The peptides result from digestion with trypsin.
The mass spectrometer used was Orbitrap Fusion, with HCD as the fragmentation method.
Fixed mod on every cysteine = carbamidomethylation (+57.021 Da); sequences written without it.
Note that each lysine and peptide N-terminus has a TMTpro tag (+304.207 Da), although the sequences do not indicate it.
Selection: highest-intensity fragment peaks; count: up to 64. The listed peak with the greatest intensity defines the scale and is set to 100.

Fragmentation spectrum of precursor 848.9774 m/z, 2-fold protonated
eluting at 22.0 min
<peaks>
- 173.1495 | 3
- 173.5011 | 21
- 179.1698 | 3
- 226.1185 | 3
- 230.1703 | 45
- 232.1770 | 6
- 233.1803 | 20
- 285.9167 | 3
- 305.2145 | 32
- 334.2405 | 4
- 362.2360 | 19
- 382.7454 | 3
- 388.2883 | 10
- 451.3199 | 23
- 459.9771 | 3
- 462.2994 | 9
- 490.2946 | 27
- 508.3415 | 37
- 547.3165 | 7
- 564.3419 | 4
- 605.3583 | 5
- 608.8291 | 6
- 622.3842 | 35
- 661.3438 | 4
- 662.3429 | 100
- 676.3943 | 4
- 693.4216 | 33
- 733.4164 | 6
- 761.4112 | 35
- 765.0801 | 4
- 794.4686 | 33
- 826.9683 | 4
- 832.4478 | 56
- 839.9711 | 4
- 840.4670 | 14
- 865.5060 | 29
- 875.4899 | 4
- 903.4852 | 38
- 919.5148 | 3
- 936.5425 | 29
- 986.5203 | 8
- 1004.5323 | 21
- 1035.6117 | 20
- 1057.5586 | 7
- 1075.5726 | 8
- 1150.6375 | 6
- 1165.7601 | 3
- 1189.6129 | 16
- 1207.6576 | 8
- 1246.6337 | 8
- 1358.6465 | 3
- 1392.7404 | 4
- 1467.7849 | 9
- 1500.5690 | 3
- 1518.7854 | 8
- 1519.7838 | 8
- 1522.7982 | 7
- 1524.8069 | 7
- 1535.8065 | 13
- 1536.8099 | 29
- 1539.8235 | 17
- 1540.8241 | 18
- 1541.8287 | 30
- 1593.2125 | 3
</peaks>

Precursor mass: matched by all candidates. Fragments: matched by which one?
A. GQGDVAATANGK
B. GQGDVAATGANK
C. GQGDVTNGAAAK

GQGDVAATANGK, listed as A.

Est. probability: 99%
Identified fragments:
- 305.21: whole tag
- 334.24: a1
- 362.24: b1
- 451.32: y1
- 462.30: a2
- 490.29: b2
- 508.34: y2
- 547.32: b3
- 605.36: y3-NH3
- 622.38: y3
- 662.34: b4
- 676.39: y4-NH3
- 693.42: y4
- 733.42: a5
- 761.41: b5
- 794.47: y5
- 832.45: b6
- 839.97: precursor-H2O++
- 840.47: precursor-NH3++
- 865.51: y6
- 875.49: a7
- 903.49: b7
- 919.51: y7-NH3
- 936.54: y7
- 986.52: b8-H2O
- 1004.53: b8
- 1035.61: y8
- 1057.56: b9-H2O
- 1075.57: b9
- 1150.64: y9
- 1189.61: b10
- 1207.66: y10
- 1246.63: b11